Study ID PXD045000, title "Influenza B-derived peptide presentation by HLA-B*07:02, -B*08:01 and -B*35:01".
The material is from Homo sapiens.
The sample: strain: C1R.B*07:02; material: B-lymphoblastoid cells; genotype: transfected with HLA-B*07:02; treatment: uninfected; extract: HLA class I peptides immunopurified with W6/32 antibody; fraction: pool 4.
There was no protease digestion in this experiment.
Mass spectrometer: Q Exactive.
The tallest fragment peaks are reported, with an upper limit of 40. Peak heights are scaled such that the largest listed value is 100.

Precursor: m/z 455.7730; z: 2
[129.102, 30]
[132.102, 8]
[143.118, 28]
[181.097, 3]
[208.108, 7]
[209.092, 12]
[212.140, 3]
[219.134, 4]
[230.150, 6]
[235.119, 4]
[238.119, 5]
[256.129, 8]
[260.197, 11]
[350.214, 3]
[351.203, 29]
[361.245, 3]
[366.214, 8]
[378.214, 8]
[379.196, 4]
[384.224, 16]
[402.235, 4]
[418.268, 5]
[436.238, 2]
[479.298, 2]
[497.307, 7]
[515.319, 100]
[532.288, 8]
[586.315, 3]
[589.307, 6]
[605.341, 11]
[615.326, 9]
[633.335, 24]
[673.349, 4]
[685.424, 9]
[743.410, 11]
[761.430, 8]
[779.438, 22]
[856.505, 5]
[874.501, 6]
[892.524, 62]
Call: QPGLPGTKL
Est. probability: 99%
Modified residues: none; Matched intensity: 54%; Precursor neutral mass: 909.531 Da; Residues the ladder does not order: Q1-P2, G3-L4
Identified fragments: y1 (132.10) | b2-H2O (208.11) | b2-NH3 (209.09) | TK-H2O internal (212.14) | TK internal (230.15) | PGT-H2O internal (238.12) | PGT internal (256.13) | y2 (260.20) | y3 (361.25) | b4-H2O (378.21) | b4-NH3 (379.20) | PGTK internal (384.22) | y4 (418.27) | y5-H2O (497.31) | y5 (515.32) | b6-H2O (532.29) | b7-H2O (633.34) | y7 (685.42) | b8-H2O (761.43) | b8 (779.44)